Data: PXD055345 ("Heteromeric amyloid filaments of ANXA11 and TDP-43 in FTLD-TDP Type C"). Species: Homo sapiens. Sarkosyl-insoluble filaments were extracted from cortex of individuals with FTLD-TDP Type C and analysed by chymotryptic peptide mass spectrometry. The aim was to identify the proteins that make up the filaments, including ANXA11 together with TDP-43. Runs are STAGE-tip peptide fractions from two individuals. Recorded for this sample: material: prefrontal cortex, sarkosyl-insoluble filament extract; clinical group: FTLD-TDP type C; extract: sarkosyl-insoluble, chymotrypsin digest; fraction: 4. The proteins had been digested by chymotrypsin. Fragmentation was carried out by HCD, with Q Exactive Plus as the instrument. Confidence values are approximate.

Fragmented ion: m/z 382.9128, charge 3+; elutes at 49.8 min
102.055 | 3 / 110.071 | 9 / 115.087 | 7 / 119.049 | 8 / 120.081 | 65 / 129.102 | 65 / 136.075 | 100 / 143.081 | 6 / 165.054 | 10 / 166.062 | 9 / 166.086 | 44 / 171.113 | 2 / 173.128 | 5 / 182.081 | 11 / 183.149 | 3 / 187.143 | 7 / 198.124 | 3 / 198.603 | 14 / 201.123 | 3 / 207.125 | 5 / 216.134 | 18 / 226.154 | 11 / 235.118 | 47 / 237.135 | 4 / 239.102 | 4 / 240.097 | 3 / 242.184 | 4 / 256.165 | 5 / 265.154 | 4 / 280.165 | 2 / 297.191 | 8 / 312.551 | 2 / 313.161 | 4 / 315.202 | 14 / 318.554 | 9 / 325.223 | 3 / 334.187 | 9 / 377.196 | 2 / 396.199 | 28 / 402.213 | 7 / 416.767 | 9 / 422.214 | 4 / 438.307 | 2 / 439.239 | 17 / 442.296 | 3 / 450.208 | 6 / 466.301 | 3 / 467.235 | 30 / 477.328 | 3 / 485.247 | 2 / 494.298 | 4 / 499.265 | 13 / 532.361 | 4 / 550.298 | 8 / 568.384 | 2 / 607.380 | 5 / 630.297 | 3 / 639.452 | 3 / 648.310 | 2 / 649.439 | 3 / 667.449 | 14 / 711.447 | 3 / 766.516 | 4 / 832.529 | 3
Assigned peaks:
120.081: imm. F
166.086: y1
198.124: b2-H2O
216.134: b2
265.154: y2
297.191: b3-H2O
315.202: b3
325.223: int. KVP
416.767: y7++
438.307: int. VPKL
466.301: y8++
494.298: y4
568.384: int. PKLKT
607.380: y5
667.449: int. PKLKTV
832.529: y7
Match: SKVPKLKTVF
ID confidence: almost certain
Molecular formula: C55H95N13O13; Monoisotopic mass: 1145.7172 Da; Precursor error: -0.6 ppm; Cleavages seen: 6 of 9; From protein: Acetyl-CoA acetyltransferase, mitochondrial (ACAT1, P24752); Residues: 262-271; Species: Homo sapiens; Observed mass: 1145.717 Da